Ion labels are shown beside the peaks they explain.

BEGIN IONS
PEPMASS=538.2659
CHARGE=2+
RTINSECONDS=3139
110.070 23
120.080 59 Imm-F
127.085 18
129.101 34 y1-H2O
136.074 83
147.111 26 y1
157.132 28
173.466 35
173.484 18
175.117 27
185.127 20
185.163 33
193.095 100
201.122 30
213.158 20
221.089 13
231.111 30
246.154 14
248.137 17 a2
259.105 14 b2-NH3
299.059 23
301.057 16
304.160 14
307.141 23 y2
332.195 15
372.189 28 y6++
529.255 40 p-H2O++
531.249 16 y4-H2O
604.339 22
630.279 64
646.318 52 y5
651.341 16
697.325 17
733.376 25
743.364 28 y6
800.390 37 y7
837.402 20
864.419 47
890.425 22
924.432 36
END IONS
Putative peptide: QFGPPELC(+57.02)K
Confidence: firm
Other candidates: none found
Modified residues: carbamidomethylation on C8
Molecular formula: C48H74N12O14S
Theoretical neutral mass: 1074.5168 Da
Precursor mass error: +0.4 ppm
Intensity explained: 31%
Bonds covered: 5 of 8
Source protein: Lysosome-associated membrane glyco 1-like protein (ROHU_024028, A0A498MJC7)
Position in protein: 291-299
Species: Labeo rohita
Precursor neutral mass: 1074.517 Da

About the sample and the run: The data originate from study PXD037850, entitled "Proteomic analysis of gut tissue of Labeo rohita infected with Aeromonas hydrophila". Origin (species): Labeo rohita. Recorded for this sample: material: intestine tissue; treatment: vehicle (PBS injection); time: 48 hours post infection. Cleavage enzyme: trypsin. Tandem mass spectra were obtained on Orbitrap Fusion by means of HCD fragmentation.